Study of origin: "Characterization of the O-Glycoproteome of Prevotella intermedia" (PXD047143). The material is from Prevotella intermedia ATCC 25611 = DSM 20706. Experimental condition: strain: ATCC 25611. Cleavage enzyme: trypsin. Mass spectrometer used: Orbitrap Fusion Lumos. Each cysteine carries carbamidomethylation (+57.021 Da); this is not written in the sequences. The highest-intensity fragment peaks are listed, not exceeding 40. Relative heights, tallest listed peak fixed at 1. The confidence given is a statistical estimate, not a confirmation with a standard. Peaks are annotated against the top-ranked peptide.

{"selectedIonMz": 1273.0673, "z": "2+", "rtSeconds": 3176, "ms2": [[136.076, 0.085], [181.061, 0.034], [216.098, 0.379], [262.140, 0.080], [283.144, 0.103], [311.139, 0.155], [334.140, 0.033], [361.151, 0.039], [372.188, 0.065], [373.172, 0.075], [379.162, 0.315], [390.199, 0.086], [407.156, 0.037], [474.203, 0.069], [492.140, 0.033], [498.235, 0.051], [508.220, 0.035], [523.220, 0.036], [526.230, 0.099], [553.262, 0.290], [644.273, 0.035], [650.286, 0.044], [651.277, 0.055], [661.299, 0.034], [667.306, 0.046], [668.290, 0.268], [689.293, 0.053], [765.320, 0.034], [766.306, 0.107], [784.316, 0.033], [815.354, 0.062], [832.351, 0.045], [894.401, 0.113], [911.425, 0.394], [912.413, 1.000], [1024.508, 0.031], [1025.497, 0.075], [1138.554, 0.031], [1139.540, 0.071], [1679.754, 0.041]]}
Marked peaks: 262.140 (y2) | 390.199 (y3) | 553.262 (y4) | 668.290 (y5) | 815.354 (y6) | 912.413 (y7) | 1025.497 (y8) | 1139.540 (y9) | 216.098 (b2) | 379.162 (b3) | 526.230 (b4) | 689.293 (b5) | 372.188 (y3-H2O) | 373.172 (y3-NH3) | 894.401 (y7-H2O) | 1679.754 (y14-CH4SO) | 361.151 (b3-H2O) | 508.220 (b4-H2O) | 498.235 (a4) | 661.299 (a5) | 283.144 (int(YF-CO)) | 311.139 (int(YF)) | 407.156 (int(N(+0.98)YQ)) | 474.203 (int(YFY)) | 492.140 (int(DNDM(+15.99))) | 523.220 (int(PFN(+0.98)Y)) | 651.277 (int(PFN(+0.98)YQ)) | 766.306 (int(PFN(+0.98)YQD)) | 136.076 (immonium Y)
Candidate: SQYFYIDNDM(+15.99)INIPFN(+0.98)YQDK
ID confidence: highly likely, 95%
Mods: oxidation on M10 and deamidation on N16
Calculated mass: 2544.1155 Da
Mass error: +1.8 ppm
Bond coverage: 12 of 19
Precursor neutral mass: 2544.120 Da